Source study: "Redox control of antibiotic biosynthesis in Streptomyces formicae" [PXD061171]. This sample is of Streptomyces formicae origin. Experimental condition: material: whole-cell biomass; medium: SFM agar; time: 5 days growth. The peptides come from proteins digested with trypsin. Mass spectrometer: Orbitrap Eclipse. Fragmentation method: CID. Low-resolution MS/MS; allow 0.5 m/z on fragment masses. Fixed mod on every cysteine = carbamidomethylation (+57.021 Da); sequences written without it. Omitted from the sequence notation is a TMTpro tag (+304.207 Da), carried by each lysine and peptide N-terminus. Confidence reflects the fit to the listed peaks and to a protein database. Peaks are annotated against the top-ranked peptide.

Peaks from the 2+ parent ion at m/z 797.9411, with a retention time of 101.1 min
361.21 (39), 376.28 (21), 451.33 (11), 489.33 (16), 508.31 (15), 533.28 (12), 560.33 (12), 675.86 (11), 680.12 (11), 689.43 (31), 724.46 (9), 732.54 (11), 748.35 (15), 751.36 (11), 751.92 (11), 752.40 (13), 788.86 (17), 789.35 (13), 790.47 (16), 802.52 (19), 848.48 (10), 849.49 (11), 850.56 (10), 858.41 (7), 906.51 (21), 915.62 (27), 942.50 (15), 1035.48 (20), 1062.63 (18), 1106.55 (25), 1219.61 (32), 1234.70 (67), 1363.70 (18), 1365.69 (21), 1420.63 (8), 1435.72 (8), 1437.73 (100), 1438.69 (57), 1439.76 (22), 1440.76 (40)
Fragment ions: 361.21 is y3 +EGR, 533.28 is y5 +GD, 906.51 is y8 +LLF, 1035.48 is y9 +E, 1106.55 is y10 +A, 1219.61 is y11 +L, 376.28 is b1 +A, 489.33 is b2 +L, 560.33 is b3 +A, 689.43 is b4 +E, 802.52 is b5 +L, 915.62 is b6 +L, 1062.63 is b7 +F, 1234.70 is b9 +GD, 1363.70 is b10 +E, 1420.63 is b11 +G, 788.86 is parent-H2O++
Peptide matches:
* ALAELLFGDEGR (99%)
PTMs: only the fixed ones | Calculated mass: 1593.8687 Da | Precursor mass error: -0.7 ppm | Intensity explained: 47% | From protein: ATP-dependent Clp protease ATP-binding subunit ClpA (KY5_7762c, A0A291QLR8) | Protein's organism: Streptomyces formicae | Stretches of unproven order: G8-D9